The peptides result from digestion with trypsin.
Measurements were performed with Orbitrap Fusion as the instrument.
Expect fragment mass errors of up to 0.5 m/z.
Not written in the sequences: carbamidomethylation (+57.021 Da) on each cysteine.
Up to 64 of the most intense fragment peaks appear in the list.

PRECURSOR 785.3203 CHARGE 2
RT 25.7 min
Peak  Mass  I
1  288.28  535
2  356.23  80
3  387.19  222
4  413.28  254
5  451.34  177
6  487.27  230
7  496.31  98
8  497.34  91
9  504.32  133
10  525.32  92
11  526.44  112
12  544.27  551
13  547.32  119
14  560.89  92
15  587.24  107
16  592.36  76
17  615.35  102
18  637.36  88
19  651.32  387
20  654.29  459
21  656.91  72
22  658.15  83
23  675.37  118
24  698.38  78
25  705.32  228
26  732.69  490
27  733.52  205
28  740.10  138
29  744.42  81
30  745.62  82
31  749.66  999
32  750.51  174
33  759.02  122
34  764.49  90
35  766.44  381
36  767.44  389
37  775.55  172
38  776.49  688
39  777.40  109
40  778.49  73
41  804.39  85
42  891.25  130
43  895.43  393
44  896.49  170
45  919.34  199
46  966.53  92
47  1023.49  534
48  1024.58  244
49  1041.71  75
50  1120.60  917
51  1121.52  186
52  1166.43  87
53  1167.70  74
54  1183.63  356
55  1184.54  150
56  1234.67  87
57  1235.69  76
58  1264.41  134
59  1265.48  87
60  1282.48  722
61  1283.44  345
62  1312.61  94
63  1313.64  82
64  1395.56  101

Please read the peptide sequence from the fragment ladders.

The precursor has m/z 785.3203 and charge 2+, which gives a neutral mass of 1568.626 Da.

The y ions, taken from the C-terminus, build up from water plus a proton (19.018):
y2 288.28: +269.26 = a mass that would fit L/I + R
y4 504.32: +216.04 = a mass that would fit D + T, or E + S
y5 651.32: +147.00 = F
y6 766.44: +115.12 = D
y7 895.43: +128.99 = E
y8 966.53: +71.10 = A
y9 1023.49: +56.96 = G
y10 1183.63: +160.14 = C(+57.02)
y11 1312.61: +128.98 = E
How far from the last y ion to MH+? 257.02 = a mass that would fit A + W, or C(+57.02) + P, or E + K/Q, or R + T

b ladder, starting at 1.007 for a proton, read from the N-terminus:
b(n) 387.19: +386.18 = a stretch that the mass alone does not identify
b(n) 547.32: +160.13 = C(+57.02)
b(n) 675.37: +128.05 = a mass that would fit K/Q, or A + G
b(n) 804.39: +129.02 = E
b(n) 919.34: +114.95 = D
b(n) 1282.48: +363.14 = a stretch that the mass alone does not identify
b(n) 1395.56: +113.08 = L/I
Last b ion to MH+ minus water: 156.06 = R

These steps get as far as {257.02}ECGAEDF{216.04}LR, leaving the gaps open. L is written for L/I.

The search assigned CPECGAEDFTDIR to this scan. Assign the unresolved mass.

257.02: C(+57.02)P, 257.083 by calculation
216.04: TD, 216.075 by calculation
The peptide's calculated mass is 1568.624 Da.

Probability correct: 0.99
Interpreted peaks: {"y2": 288.28, "b3": 387.19, "y4-NH3": 487.27, "y4": 504.32, "b4": 547.32, "b5-NH3": 587.24, "y10^2": 592.36, "y5": 651.32, "y11^2": 656.91, "b6": 675.37, "y12^2": 705.32, "y6": 766.44, "precursor-H2O^2": 776.49, "b7": 804.39, "y7": 895.43, "y7 M+1": 896.49, "b8": 919.34, "y8": 966.53, "y9": 1023.49, "y9 M+1": 1024.58, "y10": 1183.63, "y10 M+1": 1184.54, "b11-H2O": 1264.41, "b11-H2O M+1": 1265.48, "b11": 1282.48, "b11 M+1": 1283.44, "y11": 1312.61, "y11 M+1": 1313.64, "b12": 1395.56}